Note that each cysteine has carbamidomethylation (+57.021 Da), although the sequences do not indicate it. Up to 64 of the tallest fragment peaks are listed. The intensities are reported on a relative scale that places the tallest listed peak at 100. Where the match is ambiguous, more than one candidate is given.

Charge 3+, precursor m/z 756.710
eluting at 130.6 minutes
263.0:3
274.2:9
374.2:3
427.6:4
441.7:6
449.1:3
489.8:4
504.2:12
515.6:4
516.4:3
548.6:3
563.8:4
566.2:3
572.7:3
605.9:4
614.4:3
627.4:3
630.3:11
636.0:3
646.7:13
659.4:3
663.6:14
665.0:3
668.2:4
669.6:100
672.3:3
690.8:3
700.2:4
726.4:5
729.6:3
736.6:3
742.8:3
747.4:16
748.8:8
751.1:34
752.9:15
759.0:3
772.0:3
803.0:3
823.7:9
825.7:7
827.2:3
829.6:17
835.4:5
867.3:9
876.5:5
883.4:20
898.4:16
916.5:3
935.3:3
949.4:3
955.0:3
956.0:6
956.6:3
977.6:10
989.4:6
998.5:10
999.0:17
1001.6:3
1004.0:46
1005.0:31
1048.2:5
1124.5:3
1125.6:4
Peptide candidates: {"MMPIHRPAPLFTEQDTEVR": 0.99}
Modified residues: none
Calculated mass: 2267.1191 Da
Share of listed intensity explained: 53%
Bond coverage: 9 of 18
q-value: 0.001
Observed mass: 2267.108 Da
Order not shown by the fragments: H5-L10, Q14-D15, T16-E17, V18-R19
Fragment assignments: 263.0 is b2; 274.2 is y2; 504.2 is y4; 646.7 is b11 2+; 669.6 is y17 3+; 747.4 is y6; 751.1 is precursor-H2O 3+; 876.5 is y7; 883.4 is b15 2+; 898.4 is y15 2+; 916.5 is b8-H2O; 955.0 is y16 2+; 977.6 is y8; 998.5 is b17 2+; 1004.0 is y17 2+; 1124.5 is y9

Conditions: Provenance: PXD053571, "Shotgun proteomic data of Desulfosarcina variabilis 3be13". The specimen is from Desulfosarcina variabilis str. Montpellier. The sample: strain: 3be13; material: cell pellet. The enzyme used for digestion was trypsin. MS instrument: Bruker Daltonics amaZon series. MS2 resolution: low (0.5 m/z tolerance).